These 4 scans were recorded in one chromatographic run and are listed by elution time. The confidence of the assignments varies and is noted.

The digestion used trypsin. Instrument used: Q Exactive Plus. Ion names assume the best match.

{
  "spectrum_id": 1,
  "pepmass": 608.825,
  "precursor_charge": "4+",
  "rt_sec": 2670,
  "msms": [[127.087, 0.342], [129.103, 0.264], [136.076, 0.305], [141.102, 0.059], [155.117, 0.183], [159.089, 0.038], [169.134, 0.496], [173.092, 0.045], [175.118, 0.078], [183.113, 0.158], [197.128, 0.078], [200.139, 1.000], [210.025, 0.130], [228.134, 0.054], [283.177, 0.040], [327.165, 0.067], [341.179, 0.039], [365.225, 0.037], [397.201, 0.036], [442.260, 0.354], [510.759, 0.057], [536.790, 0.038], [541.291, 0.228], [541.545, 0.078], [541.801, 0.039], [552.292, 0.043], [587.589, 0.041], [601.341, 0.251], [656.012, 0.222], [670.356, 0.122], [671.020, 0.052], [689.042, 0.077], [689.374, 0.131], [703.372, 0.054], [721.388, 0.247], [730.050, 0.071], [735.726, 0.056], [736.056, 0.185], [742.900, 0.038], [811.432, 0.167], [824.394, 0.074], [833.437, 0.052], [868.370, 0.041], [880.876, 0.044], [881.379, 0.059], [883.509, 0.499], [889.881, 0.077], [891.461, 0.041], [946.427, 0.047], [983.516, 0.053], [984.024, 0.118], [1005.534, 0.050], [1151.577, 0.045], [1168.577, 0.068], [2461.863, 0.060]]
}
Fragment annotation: -
Sequence: unassigned

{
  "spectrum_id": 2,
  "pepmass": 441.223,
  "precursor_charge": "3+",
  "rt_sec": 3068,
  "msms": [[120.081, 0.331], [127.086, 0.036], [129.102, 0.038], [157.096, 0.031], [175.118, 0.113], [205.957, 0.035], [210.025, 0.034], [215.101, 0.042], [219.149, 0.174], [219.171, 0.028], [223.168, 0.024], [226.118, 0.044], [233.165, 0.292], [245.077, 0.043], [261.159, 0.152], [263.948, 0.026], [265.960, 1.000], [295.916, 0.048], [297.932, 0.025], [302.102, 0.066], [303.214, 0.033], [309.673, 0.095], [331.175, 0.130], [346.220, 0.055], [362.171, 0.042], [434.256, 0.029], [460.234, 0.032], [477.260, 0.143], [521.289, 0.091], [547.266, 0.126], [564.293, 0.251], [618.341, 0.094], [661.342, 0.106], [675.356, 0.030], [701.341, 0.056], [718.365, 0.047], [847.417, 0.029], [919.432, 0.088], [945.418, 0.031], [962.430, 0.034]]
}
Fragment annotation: y1 (175.118), y2 (346.220), y3 (477.260), y4 (564.293), y5 (661.342), y5++ (331.175), y6 (718.365), y7 (847.417), y8 (962.430), b2 (261.159), y3-NH3 (460.234), y4-NH3 (547.266), y6-NH3 (701.341), y8-NH3 (945.418), a2 (233.165), int. VD (215.101), int. DE (245.077), int. FVD (362.171), F immonium (120.081)
Sequence: IFVDEGPSMK(carb)R
Assignment confidence: 0.90
Not ruled out: n/a
Residues the ladder does not order: I1-F2

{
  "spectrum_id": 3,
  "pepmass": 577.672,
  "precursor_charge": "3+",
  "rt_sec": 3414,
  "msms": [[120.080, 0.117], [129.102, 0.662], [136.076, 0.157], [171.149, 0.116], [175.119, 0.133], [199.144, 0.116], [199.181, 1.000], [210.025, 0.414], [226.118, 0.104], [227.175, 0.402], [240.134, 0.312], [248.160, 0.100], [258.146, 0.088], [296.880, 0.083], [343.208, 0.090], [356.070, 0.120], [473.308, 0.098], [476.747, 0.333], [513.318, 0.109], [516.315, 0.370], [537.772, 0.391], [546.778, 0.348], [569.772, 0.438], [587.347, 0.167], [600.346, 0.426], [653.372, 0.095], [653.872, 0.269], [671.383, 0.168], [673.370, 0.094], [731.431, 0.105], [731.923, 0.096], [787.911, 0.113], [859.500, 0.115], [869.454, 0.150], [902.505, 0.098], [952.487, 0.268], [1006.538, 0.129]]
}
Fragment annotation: y2 (248.160), y4 (516.315), y5 (587.347), y8 (902.505), b2 (227.175), y1-H2O (129.102), a2 (199.181), F immonium (120.080)
Sequence: LIVVEKFSVEAPK(carb)TK
Assignment confidence: 0.40
Not ruled out: n/a

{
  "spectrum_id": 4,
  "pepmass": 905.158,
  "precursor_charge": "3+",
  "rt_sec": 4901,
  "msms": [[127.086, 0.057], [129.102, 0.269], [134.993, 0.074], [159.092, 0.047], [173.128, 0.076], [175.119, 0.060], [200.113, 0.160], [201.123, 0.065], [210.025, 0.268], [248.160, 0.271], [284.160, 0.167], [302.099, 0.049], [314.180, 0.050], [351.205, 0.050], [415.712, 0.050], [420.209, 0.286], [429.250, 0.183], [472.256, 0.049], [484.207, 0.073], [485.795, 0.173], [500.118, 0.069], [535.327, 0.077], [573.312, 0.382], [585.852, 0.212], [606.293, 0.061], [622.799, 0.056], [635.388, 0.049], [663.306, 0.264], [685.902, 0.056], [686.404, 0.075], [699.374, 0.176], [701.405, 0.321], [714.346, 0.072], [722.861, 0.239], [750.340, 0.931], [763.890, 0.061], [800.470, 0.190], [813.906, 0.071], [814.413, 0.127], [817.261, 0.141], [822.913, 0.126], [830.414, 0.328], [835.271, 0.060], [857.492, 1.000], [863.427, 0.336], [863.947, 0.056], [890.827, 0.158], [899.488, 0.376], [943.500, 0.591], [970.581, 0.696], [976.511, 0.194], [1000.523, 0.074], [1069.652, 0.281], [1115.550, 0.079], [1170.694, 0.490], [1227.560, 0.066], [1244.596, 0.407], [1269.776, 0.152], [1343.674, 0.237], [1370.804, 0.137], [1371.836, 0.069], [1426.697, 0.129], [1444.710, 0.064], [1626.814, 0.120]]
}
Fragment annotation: -
Sequence: unknown